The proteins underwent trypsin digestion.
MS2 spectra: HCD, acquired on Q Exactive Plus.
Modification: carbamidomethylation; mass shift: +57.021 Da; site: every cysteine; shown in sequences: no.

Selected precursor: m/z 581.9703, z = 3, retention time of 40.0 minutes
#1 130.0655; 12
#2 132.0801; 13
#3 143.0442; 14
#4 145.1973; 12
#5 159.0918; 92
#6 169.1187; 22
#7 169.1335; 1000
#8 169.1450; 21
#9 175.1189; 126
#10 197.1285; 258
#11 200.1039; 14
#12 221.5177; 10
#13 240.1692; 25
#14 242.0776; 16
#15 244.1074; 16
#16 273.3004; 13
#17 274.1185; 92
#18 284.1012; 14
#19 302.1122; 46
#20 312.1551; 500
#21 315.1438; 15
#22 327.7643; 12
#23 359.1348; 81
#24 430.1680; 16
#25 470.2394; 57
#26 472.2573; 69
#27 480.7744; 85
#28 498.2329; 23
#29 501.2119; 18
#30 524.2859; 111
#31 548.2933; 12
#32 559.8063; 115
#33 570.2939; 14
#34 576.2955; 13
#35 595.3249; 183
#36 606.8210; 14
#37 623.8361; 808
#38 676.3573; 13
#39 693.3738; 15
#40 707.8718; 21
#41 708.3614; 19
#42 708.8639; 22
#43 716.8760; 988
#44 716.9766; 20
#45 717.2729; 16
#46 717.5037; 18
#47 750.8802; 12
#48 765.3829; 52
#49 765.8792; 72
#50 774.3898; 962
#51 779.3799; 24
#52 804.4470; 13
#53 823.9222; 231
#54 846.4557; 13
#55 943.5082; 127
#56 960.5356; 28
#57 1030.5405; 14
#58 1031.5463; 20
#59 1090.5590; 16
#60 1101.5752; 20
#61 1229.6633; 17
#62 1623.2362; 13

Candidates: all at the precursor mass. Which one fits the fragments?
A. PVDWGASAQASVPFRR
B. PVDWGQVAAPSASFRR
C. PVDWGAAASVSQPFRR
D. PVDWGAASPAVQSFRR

The answer is D.

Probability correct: 99%
Fragment ions: 159.0918 = imm. W, 169.1335 = a2, 175.1189 = y1, 197.1285 = b2, 200.1039 = int(GAA), 244.1074 = int(WG), 274.1185 = int(DW-CO), 302.1122 = int(DW), 312.1551 = b3, 315.1438 = int(WGA), 359.1348 = int(DWG), 470.2394 = a4, 472.2573 = y8-NH3^2, 480.7744 = y8^2, 498.2329 = b4, 524.2859 = y9^2, 548.2933 = y4-NH3, 559.8063 = y10^2, 576.2955 = precursor-NH3^3, 595.3249 = y11^2, 623.8361 = y12^2, 676.3573 = y5-NH3, 693.3738 = y5, 707.8718 = y13-H2O^2, 708.3614 = y13-NH3^2, 708.8639 = y13-NH3^2+i, 716.8760 = y13^2, 765.3829 = y14-H2O^2, 765.8792 = y14-NH3^2, 774.3898 = y14^2, 823.9222 = y15^2, 846.4557 = y7-NH3, 943.5082 = y8-NH3, 960.5356 = y8, 1030.5405 = y9-NH3, 1101.5752 = y10-NH3